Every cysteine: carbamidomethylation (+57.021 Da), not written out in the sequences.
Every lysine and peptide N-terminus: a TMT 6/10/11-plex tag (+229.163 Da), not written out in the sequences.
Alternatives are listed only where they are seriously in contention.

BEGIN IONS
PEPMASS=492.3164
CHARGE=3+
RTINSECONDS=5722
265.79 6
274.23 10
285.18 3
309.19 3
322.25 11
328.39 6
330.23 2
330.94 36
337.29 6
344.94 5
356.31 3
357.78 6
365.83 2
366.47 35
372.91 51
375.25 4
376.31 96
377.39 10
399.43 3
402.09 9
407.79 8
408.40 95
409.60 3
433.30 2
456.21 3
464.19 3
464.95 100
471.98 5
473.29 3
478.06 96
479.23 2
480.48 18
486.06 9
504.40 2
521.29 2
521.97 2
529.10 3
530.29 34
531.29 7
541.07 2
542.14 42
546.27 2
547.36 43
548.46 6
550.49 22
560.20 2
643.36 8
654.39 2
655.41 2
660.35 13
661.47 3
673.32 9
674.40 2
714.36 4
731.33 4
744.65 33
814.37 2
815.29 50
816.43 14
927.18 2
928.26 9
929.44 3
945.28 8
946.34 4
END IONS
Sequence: LGFPSALALK 30%; other 70%
Observed mass: 1473.927 Da
Peak identities: 274.23 is b3(2+); 366.47 is b5(2+); 372.91 is y5(2+); 376.31 is y1; 377.39 is y1 13C; 402.09 is b6(2+); 464.95 is y7(2+); 547.36 is b3; 548.46 is b3 13C; 550.49 is b9(2+); 673.32 is y4; 674.40 is y4 13C; 731.33 is b5; 744.65 is y5

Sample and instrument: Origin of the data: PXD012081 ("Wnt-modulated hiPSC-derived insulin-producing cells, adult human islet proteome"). The sample material stems from Homo sapiens. Conditions of this sample: run type: fraction series; material: hiPSC-derived pancreatic endocrine cells and adult pancreatic islets (mixed in TMT pool); extract: basic pH reversed-phase peptide fraction. The protease here was trypsin. Fragment spectra were generated by CID and measured on Orbitrap Fusion. Fragments were measured at unit resolution, so match them within 0.5 m/z.